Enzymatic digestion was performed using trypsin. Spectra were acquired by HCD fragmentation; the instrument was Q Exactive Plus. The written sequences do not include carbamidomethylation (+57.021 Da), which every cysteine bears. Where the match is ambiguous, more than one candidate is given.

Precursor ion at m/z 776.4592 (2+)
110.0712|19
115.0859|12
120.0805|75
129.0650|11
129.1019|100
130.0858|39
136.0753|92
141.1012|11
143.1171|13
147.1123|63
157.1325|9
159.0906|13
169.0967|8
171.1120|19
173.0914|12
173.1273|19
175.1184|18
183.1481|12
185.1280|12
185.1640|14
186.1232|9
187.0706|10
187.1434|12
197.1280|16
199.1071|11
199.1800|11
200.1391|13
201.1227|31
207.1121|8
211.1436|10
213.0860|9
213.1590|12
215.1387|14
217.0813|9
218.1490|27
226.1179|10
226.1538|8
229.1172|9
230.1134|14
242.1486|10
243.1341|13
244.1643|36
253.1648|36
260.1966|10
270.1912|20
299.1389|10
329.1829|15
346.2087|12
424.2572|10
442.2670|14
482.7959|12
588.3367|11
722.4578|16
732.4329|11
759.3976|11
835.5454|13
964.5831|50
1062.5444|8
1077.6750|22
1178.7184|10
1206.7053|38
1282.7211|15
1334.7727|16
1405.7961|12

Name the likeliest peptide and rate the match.
LRPLLEIEIEQAK
Estimated probability: 99%

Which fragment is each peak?
147.1123 -> y1, 218.1490 -> y2, 346.2087 -> y3, 588.3367 -> y5, 1282.7211 -> y11, 270.1912 -> b2, 722.4578 -> b6, 835.5454 -> b7, 964.5831 -> b8, 482.7959 -> b8++, 1077.6750 -> b9, 1206.7053 -> b10, 1334.7727 -> b11, 1405.7961 -> b12, 129.1019 -> y1-H2O, 130.0858 -> y1-NH3, 200.1391 -> y2-H2O, 201.1227 -> y2-NH3, 329.1829 -> y3-NH3, 253.1648 -> b2-NH3, 1178.7184 -> a10

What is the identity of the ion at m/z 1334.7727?
m/z 1334.7727 is identified as b11, representing the first 11 residues (LRPLLEIEIEQ), charge 1+.